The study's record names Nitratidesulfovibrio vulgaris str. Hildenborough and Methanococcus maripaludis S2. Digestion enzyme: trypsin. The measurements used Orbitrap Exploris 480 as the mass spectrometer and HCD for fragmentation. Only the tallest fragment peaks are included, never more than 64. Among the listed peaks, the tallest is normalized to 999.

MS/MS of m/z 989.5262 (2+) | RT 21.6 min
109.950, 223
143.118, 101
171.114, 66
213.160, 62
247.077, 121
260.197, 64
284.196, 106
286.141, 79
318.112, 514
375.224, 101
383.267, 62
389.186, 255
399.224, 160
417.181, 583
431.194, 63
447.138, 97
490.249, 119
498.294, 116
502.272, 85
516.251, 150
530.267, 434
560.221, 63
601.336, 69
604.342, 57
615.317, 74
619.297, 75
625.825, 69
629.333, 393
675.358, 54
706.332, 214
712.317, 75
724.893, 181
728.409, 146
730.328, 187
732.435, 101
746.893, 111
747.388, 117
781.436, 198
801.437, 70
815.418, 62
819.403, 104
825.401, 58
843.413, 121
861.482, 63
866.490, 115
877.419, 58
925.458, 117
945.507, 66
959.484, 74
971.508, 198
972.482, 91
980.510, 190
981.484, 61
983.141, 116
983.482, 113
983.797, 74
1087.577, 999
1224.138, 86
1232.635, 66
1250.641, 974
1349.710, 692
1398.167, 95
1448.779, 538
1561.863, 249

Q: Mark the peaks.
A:
y5: 604.342
y6 +K: 732.435
y7 +E: 861.482
y9 +PE: 1087.577
y10 +Y: 1250.641
y10++: 625.825
y11 +V: 1349.710
y11++: 675.358
y12 +V: 1448.779
y12++: 724.893
y13 +I: 1561.863
y13++: 781.436
y15++ +AV: 866.490
b2 +MD: 247.077
b3 +A: 318.112
b4 +V: 417.181
b5 +I: 530.267
b6 +V: 629.333
b7 +V: 728.409
y10-H2O: 1232.635
a4: 389.186
a5: 502.272
a6: 601.336
precursor-H2O++: 980.510
int AV-CO: 143.118
int AV: 171.114
int VI: 213.160
int AVI: 284.196
int DAV: 286.141
int AVIV: 383.267
int DAVI: 399.224

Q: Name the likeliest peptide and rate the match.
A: MDAVIVVYPEEKRAETK
Assignment confidence: very strong, 99%

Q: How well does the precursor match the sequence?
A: Taking 989.5193 as the calculated m/z, the error equals +6.9 ppm.

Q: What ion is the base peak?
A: Peak at m/z 1087.577, assigned y9: the last 9 residues (PEEKRAETK), charge 1+.

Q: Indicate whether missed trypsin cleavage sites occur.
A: The missed-cleavage count is 2, with no cut after K12 and R13.